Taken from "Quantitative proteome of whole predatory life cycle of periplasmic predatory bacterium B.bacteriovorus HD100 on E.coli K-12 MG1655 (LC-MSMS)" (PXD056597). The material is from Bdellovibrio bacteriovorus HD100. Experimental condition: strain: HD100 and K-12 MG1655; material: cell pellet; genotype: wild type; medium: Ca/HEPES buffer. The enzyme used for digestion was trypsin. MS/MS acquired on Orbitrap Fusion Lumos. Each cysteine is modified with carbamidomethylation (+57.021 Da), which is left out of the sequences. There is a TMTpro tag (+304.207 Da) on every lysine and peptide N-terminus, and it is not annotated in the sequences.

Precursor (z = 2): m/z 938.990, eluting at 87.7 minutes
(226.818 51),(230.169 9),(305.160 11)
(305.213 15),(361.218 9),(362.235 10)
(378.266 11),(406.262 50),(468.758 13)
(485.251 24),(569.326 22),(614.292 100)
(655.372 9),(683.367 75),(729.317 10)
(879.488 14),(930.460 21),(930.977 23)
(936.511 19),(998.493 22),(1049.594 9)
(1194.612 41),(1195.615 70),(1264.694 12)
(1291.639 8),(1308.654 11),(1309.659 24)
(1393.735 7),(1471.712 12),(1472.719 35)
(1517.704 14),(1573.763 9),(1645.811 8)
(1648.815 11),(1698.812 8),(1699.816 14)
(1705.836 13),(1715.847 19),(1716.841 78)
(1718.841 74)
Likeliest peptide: TYNPVGIVDEYFR
Posterior probability: 99%
Monoisotopic mass: 1875.9692 Da | Protein: Gene product involved in ubiquinone production (aarF, Q6MQN8) | Species: Bdellovibrio bacteriovorus | Measured neutral mass: 1875.965 Da | Order taken from the database: P4-V5, Y11-R13
Ions assigned: y2-NH3 = 305.160, whole tag = 305.213, a1 = 378.266, b1 = 406.262, y3 = 485.251, b2 = 569.326, y4 = 614.292, a3 = 655.372, b3 = 683.367, y5 = 729.317, b5 = 879.488, b6 = 936.511, y8 = 998.493, b7 = 1049.594, y10 = 1194.612, y11-NH3 = 1291.639, y11 = 1308.654, y12 = 1471.712